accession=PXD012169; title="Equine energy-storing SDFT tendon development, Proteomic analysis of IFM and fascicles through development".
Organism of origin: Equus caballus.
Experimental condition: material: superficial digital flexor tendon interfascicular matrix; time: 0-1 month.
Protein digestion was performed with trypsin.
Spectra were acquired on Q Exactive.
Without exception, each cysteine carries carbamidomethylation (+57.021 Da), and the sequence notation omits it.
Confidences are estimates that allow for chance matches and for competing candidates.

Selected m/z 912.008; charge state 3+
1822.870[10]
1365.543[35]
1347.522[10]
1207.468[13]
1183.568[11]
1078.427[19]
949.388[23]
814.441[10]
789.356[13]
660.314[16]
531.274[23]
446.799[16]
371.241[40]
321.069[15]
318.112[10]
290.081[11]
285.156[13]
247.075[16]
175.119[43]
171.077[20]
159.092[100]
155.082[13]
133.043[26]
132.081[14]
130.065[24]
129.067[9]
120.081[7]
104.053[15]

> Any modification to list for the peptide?
No, none.

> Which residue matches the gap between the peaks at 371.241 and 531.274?
Spacing 160.033 -> cysteine (C) with carbamidomethylation, residue mass 160.031.

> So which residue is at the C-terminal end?
Arginine, R.

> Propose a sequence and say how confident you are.
MDACCCSVGAAWGTEECEECPVR
Assignment confidence: fairly high
Next best: none found

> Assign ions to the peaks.
mz,ion
104.053,M immonium
129.067,internal GA
133.043,C(cam) immonium
159.092,W immonium
175.119,y1+
247.075,b2+
290.081,internal EC
318.112,b3+
321.069,internal CC
371.241,y3+
531.274,y4+
660.314,y5+
789.356,y6+
949.388,y7+
1078.427,y8+
1207.468,y9+
1347.522,y11-H2O+
1365.543,y11+

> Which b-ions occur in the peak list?
b2 and b3.